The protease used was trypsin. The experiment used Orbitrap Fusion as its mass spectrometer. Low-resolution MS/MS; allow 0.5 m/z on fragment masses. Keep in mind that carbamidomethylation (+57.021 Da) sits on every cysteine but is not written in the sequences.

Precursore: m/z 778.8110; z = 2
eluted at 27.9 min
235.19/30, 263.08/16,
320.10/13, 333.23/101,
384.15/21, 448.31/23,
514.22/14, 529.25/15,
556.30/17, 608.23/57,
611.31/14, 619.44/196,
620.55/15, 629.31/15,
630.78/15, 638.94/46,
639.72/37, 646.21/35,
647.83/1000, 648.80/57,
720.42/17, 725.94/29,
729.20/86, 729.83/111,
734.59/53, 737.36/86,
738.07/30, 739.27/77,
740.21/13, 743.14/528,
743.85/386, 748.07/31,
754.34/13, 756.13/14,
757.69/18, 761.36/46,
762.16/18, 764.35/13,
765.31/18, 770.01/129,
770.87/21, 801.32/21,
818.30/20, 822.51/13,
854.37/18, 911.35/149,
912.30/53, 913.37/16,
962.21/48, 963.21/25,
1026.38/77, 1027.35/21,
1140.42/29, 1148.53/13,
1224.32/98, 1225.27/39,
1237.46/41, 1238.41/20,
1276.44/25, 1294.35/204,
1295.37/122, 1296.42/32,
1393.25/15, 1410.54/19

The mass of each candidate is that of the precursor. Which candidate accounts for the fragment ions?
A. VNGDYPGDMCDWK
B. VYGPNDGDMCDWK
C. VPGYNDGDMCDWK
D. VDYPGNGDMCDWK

The peptide is VYGPNDGDMCDWK (B). The b and y ion matches total 11 for A, 19 for B, 13 for C and 11 for D.

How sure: 99%
Peak identities: 647.83 -> y11²⁺, 1294.35 -> y11, 619.44 -> y10²⁺, 911.35 -> y7, 770.01 -> prec-H2O²⁺, 1295.37 -> y11 13C, 333.23 -> y2, 1224.32 -> b11, 729.20 -> y12²⁺, 1026.38 -> y8, 739.27 -> y5, 608.23 -> y4, 912.30 -> y7 13C, 1237.46 -> y10, 1225.27 -> b11 13C, 646.21 -> b6, 235.19 -> a2, 1140.42 -> y9, 1276.44 -> y11-H2O, 448.31 -> y3, 1027.35 -> y8 13C, 801.32 -> b8-NH3, 818.30 -> b8, 1238.41 -> y10 13C, 1410.54 -> b12, 263.08 -> b2, 514.22 -> b5-NH3, 320.10 -> b3, 740.21 -> y5 13C